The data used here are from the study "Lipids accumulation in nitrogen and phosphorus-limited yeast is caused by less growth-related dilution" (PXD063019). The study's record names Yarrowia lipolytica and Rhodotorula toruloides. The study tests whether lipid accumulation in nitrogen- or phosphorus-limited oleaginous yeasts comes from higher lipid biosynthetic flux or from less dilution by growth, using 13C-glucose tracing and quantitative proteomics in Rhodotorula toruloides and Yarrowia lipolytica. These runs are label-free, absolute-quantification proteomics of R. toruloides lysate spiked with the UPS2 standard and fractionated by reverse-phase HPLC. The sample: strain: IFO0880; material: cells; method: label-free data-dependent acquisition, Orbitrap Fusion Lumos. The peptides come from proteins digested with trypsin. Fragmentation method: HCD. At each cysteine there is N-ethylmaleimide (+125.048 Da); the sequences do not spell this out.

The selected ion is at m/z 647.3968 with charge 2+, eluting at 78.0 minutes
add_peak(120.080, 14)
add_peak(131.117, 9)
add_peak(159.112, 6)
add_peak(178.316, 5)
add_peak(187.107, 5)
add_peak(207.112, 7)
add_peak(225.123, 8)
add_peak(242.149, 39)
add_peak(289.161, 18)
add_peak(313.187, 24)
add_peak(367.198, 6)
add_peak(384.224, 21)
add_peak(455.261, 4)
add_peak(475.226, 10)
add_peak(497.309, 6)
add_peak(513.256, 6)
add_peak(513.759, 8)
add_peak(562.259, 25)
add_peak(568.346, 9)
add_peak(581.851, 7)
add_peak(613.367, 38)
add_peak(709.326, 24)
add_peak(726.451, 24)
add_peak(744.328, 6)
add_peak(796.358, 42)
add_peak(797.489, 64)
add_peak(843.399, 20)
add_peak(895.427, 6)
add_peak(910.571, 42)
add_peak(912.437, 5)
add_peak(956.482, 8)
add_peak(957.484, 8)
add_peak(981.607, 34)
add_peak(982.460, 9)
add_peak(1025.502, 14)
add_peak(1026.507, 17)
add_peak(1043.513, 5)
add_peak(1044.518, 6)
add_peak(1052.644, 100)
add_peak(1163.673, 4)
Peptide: IQAAIALPELVR - 0.99
Monoisotopic mass: 1292.7816 Da; Share of listed intensity explained: 60%; Cleavages seen: 6 of 11; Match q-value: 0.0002; Precursor neutral mass: 1292.779 Da; Residues whose order the peaks leave open: I1-Q2, P8-R12
Identified fragments: {"y5": 613.367, "y6": 726.451, "y7": 797.489, "y8": 910.571, "y9": 981.607, "y10": 1052.644, "b2": 242.149, "b3": 313.187, "b4": 384.224, "b5": 497.309, "b6": 568.346, "y11-NH3": 1163.673, "y11-H2O^2": 581.851, "b2-NH3": 225.123, "b4-NH3": 367.198}
Probable second peptide in the scan: FVGHTSDVLSVSFSADNR, 3+, precursor 646.65. Ions: y2 289.161, y4 475.226, y5 562.259, y6 709.326, b7 744.328, y7 796.358, b8 843.399, y8 895.427, b9 956.482, y9 982.460, b10 1043.513